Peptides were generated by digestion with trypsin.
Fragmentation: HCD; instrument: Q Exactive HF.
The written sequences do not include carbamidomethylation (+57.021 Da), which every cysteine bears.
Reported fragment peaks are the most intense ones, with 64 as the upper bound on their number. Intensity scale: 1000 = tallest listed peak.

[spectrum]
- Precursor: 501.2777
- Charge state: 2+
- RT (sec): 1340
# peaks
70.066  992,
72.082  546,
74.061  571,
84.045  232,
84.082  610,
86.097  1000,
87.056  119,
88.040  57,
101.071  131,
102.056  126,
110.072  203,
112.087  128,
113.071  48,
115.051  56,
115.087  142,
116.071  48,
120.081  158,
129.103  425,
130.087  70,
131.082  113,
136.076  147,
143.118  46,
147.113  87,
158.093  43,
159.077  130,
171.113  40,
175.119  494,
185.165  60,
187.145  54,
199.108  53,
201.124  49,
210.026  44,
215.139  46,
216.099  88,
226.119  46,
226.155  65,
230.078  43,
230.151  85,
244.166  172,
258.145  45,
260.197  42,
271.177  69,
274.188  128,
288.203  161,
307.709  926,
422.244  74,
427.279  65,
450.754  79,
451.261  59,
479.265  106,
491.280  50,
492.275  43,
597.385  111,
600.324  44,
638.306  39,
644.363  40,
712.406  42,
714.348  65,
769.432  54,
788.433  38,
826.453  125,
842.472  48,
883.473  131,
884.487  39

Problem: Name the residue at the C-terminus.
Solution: R, arginine.

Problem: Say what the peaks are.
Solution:
  175.119 y1 +R
  288.203 y2 +L
  307.709 y5++ +GLR
  422.244 y8++ +GGD
  450.754 y9++ +G
  159.077 b2 +TG
  216.099 b3 +G
  714.348 b8
  158.093 y1-NH3
  271.177 y2-NH3
  427.279 y3-NH3
  597.385 y5-NH3
  712.406 y6-NH3
  769.432 y7-NH3
  826.453 y8-NH3
  883.473 y9-NH3
  74.061 a1
  131.082 a2
  492.275 prec-H2O++
  87.056 internal GG-CO
  115.051 internal GG
  143.118 internal GL-CO
  171.113 internal GL
  230.078 internal GGD
  86.097 immonium L/I
  88.040 immonium D
  112.087 immonium R-NH3

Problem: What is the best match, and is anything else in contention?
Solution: TGGGDGLRLR (confident)

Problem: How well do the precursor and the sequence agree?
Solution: Using the theoretical m/z of 501.2780, one obtains an error of -0.5 ppm.

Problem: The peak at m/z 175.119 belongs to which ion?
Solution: Assignment for m/z 175.119: y1, i.e. the last residue (R), charge 1+.